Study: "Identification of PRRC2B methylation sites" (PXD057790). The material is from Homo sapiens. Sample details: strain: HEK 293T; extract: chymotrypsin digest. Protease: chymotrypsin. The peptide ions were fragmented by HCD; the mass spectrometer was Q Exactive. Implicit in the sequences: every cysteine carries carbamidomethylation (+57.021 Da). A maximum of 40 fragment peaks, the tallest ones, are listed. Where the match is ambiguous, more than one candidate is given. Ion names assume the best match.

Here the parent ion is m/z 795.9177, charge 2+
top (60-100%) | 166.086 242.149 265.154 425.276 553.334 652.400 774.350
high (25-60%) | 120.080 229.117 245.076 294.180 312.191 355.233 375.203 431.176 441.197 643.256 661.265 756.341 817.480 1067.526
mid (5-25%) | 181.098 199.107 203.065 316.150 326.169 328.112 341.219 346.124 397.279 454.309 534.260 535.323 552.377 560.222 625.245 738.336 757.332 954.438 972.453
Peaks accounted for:
F immonium	120.080
y(1)	166.086
PT-H2O internal	181.098
PT internal	199.107
b(2)	203.065
DL internal	229.117
LQ internal	242.149
DE internal	245.076
y(2)	265.154
TLP-H2O internal	294.180
TLP internal	312.191
b(3)	316.150
DET-H2O internal	328.112
LQV internal	341.219
DET internal	346.124
ILQ internal	355.233
y(3)-H2O	375.203
LPTI internal	425.276
b(4)	431.176
PTILQ internal	553.334
b(5)	560.222
b(6)-H2O	643.256
PTILQV internal	652.400
b(6)	661.265
b(7)-H2O	756.341
b(7)	774.350
y(7)	817.480
b(9)-H2O	954.438
b(9)	972.453
b(10)-H2O	1067.526
Potential peptides:
* SDLDETLPTILQVF	99%
Modifications: none
Chemical formula: C72H115N15O25
Calculated monoisotopic mass: 1589.8189 Da
Protein's organism: Homo sapiens
Precursor neutral mass: 1589.821 Da
Order taken from the database: S1-D2, P8-T9, I10-Q12